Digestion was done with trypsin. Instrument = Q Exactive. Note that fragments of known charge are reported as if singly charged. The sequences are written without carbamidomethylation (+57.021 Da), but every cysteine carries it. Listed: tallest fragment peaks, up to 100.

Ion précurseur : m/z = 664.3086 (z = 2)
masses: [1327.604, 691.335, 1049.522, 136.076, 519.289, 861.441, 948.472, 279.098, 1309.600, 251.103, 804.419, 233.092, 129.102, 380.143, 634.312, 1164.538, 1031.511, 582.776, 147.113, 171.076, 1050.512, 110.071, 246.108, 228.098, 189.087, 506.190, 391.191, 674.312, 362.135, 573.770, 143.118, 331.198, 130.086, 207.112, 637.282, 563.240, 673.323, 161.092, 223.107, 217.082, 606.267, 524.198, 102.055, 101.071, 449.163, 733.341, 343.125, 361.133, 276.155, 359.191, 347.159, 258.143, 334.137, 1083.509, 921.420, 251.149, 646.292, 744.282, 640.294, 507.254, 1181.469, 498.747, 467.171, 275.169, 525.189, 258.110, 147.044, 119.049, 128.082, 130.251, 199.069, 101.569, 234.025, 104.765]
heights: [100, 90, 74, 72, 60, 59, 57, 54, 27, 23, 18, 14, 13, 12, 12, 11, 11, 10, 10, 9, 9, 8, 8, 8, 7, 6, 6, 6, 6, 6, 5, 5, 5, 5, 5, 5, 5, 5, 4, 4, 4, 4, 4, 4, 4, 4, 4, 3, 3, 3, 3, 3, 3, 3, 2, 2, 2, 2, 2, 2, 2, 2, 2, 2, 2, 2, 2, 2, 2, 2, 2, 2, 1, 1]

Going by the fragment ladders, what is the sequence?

With m/z 664.3086 and charge 2+, the precursor has a neutral mass of 1326.603 Da.

y ions read from the C-terminal end; the starting point is water plus a proton (19.018):
y1 147.113: +128.095 = K
y2 276.155: +129.042 = E
y4 519.289: +243.134 = a gap that may be D + K, or R + S (this step gives no order)
y5 634.312: +115.023 = D
y6 691.335: +57.023 = G
y7 804.419: +113.084 = L/I
y8 861.441: +57.022 = G
y9 948.472: +87.031 = S
y10 1049.522: +101.050 = T
y11 1164.538: +115.016 = D
From the last y ion to the whole peptide (MH+): 163.07 = Y

Beginning at a proton (1.007), read the b ions from the N-terminus:
b2 279.098: +278.091 = a gap that may be D + Y, or F + M, or M + M(+15.99) (this step gives no order)
b3 380.143: +101.045 = T
b5 524.198: +144.055 = a gap that may be G + S (this step gives no order)
b6 637.282: +113.084 = L/I

The steps fix YDTSGLGD[gap 243.134]EK, where a mass stands for residues that they leave open. L stands for leucine or isoleucine, which have the same mass.

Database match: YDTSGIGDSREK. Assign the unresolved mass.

243.134: SR, 243.133 by calculation
The peptide's calculated mass is 1326.605 Da.

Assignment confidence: secure, 99%
Annotation:
147.113 y1
276.155 y2
519.289 y4
634.312 y5
691.335 y6
804.419 y7
861.441 y8
948.472 y9
1049.522 y10
1164.538 y11
582.776 y11^2
279.098 b2
380.143 b3
524.198 b5
637.282 b6
129.102 y1-H2O
130.086 y1-NH3
258.143 y2-H2O
673.323 y6-H2O
674.312 y6-NH3
1031.511 y10-H2O
573.770 y11-H2O^2
362.135 b3-H2O
449.163 b4-H2O
506.190 b5-H2O
251.103 a2
1327.604 prec
161.092 internal-TS-CO
171.076 internal-TS-H2O
189.087 internal-TS
199.069 internal-DT-H2O
217.082 internal-DT
228.098 internal-TSG-H2O
246.108 internal-TSG
359.191 internal-TSGI
361.133 internal-DTSG
102.055 E immonium
136.076 Y immonium